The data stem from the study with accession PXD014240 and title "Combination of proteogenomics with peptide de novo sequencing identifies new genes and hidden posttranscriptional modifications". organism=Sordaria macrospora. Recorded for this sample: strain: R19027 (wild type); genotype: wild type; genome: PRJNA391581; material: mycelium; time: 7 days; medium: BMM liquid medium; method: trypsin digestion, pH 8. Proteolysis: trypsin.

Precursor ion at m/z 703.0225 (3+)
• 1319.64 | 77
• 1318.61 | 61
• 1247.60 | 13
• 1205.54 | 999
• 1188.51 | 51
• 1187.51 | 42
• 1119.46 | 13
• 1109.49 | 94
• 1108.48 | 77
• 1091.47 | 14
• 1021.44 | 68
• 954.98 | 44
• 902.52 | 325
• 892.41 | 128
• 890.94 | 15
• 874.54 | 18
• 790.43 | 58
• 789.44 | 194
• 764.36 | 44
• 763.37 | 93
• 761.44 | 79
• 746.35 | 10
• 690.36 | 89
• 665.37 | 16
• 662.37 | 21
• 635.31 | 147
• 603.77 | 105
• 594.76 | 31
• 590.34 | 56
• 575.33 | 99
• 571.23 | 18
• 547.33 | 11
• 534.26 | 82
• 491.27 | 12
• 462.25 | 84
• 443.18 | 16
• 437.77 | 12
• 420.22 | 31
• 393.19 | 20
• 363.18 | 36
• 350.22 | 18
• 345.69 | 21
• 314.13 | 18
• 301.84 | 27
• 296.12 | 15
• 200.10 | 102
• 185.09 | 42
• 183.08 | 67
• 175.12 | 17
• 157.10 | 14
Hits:
- AQKPQHVIPSEEQTNSASR	very high
Formula: C87H143N29O32
Explained intensity: 83%
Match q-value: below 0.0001
From protein: Uncharacterized protein (SMACR_00362, A0A8S8ZJA0)
Species: Sordaria macrospora
Observed mass: 2106.046 Da
Order not shown by the fragments: A1-Q2, K3-H6, S16-S18
Labelled peaks: internal-PS-CO (157.10), y1 (175.12), b2-NH3 (183.08), internal-PS (185.09), b2 (200.10), internal-PSE-H2O (296.12), internal-PSE (314.13), b6++ (345.69), internal-HVI (350.22), internal-PQH (363.18), y4 (420.22), internal-PSEE (443.18), internal-PQHV (462.25), internal-KPQH (491.27), y5 (534.26), internal-PSEEQ (571.23), internal-PQHVI (575.33), y11-NH3++ (594.76), y6 (635.31), a6 (662.37), b6 (690.36), y7-NH3 (746.35), a7 (761.44), y7 (763.37), b7 (789.44), y8 (892.41), b8 (902.52), y9 (1021.44), y10-NH3 (1091.47), y10 (1108.48), y11-H2O (1187.51), y11-NH3 (1188.51), y11 (1205.54), y12 (1318.61)